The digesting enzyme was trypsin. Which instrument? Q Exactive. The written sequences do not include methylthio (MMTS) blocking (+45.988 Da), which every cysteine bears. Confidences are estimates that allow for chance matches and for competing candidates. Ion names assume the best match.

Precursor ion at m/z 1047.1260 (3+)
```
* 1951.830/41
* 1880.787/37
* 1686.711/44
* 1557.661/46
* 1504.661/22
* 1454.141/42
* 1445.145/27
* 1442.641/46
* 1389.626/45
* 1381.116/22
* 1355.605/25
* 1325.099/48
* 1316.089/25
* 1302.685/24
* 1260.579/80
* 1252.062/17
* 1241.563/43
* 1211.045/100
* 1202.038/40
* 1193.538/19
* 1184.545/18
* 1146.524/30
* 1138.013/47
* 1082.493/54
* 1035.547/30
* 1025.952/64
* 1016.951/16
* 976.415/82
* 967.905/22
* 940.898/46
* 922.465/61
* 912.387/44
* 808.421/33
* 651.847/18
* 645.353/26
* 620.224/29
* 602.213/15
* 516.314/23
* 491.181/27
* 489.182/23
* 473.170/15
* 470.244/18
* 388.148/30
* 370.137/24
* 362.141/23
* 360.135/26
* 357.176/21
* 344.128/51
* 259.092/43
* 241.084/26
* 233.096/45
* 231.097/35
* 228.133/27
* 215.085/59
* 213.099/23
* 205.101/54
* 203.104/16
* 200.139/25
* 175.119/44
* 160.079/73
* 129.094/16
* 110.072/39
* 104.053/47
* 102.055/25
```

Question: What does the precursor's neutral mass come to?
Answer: Result 3138.356 Da; calc: (m/z − 1.00728) × 3.

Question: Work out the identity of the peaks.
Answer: 175.119 is y1 +R, 516.314 is y4 +ELV, 645.353 is y5 +E, 808.421 is y6 +Y, 922.465 is y7 +N, 1035.547 is y8 +I, 1184.545 is y9 +C, 1241.563 is y10 +G, 1355.605 is y11 +N, 1442.641 is y12 +S, 1557.661 is y13 +D, 1686.711 is y14 +E, 912.387 is y15^2 +H, 1880.787 is y16 +G, 940.898 is y16^2, 1951.830 is y17 +A, 976.415 is y17^2, 1025.952 is y18^2 +V, 1082.493 is y19^2 +L, 1146.524 is y20^2 +Q, 1211.045 is y21^2 +E, 1260.579 is y22^2 +V, 1325.099 is y23^2 +E, 1389.626 is y24^2 +E, 1454.141 is y25^2 +E, 1504.661 is y26^2 +T, 233.096 is b2 +MT, 362.141 is b3 +E, 491.181 is b4 +E, 620.224 is b5 +E, 967.905 is y17-17^2, 1016.951 is y18-18^2, 1138.013 is y20-17^2, 1202.038 is y21-18^2, 1252.062 is y22-17^2, 1316.089 is y23-18^2, 1381.116 is y24-17^2, 1445.145 is y25-18^2, 215.085 is b2-18, 344.128 is b3-18, 473.170 is b4-18, 602.213 is b5-18, 205.101 is a2, 200.139 is int(IN-28), 203.104 is int(TE-28), 228.133 is int(IN), 231.097 is int(TE), 241.084 is int(EE-18), 259.092 is int(EE), 357.176 is int(VEQ), 489.182 is int(TEEE), 102.055 is Imm-E, 104.053 is Imm-M, 110.072 is Imm-H

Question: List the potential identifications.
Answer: MTEEEVEQLVAGHEDSNGCINYEELVR, probability 99%

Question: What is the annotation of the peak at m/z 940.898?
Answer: The peak at m/z 940.898 is y16^2: the last 16 residues (GHEDSNGCINYEELVR), charge 2+.

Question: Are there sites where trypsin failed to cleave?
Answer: None.

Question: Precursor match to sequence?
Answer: The error is -0.6 ppm relative to the theoretical m/z of 1047.1266.